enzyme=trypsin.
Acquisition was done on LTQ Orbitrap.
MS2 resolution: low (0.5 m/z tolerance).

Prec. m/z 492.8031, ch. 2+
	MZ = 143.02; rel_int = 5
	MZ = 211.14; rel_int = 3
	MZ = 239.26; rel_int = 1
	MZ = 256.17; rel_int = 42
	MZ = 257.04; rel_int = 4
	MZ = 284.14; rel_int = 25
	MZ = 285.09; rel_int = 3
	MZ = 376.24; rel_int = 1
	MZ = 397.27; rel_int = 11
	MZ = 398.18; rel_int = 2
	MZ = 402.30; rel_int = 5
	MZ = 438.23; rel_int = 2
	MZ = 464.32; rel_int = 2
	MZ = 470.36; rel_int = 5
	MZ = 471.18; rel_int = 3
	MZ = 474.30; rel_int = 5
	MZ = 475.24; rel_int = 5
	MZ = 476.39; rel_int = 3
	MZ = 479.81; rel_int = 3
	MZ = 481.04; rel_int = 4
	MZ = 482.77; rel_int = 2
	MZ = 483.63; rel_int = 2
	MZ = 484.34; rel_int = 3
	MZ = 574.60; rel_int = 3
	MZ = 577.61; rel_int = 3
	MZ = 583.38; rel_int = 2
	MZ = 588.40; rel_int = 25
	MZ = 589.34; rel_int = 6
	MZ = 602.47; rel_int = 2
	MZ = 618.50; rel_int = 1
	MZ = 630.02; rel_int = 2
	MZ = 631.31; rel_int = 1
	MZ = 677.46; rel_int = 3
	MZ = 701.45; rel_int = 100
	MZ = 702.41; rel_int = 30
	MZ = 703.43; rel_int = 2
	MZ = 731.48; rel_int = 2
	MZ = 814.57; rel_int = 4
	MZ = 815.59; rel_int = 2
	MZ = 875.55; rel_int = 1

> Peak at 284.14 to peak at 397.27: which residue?
The separation is 113.13, consistent with leucine or isoleucine (L/I) at residue mass 113.08.

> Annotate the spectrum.
y_3+	402.30
y_4+	588.40
y_5+	701.45
y_6+	814.57
b_2+	284.14
b_3+	397.27
b_4+	583.38
a_2+	256.17
b_3+ isotope	398.18
y_4+ isotope	589.34
y_5+ isotope	702.41
y_6+ isotope	815.59

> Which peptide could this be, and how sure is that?
(cam)-IIIWNLR 0.85; else something else 0.15